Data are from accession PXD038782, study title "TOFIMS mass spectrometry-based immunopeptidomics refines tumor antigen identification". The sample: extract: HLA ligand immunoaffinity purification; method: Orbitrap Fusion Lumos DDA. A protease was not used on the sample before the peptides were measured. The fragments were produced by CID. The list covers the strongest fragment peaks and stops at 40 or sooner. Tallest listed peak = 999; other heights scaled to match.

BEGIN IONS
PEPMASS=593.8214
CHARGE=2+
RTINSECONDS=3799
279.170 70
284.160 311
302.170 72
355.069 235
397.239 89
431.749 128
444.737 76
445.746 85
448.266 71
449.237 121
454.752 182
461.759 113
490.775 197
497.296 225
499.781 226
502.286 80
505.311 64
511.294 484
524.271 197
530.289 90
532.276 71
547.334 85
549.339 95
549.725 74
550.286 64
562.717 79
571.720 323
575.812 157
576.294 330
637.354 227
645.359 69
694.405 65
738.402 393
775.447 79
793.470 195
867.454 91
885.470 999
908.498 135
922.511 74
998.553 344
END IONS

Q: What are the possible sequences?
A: STIFTLDVYK, 99%

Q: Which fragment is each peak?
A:
y4+: 524.271
y5+: 637.354
y6+: 738.402
y7+: 885.470
y8+: 998.553
y8++: 499.781
b3+: 302.170
b4+: 449.237
b5+: 550.286
y7-H2O+: 867.454
y8-H2O++: 490.775
b3-H2O+: 284.160
b5-H2O+: 532.276
b6-H2O+: 645.359
Looks chimeric with: RYKVFVDLF (2+, m/z 593.83): y2+ 279.170, b3+ 448.266, b4+ 547.334, b5+ 694.405, b6+ 793.470, b7+ 908.498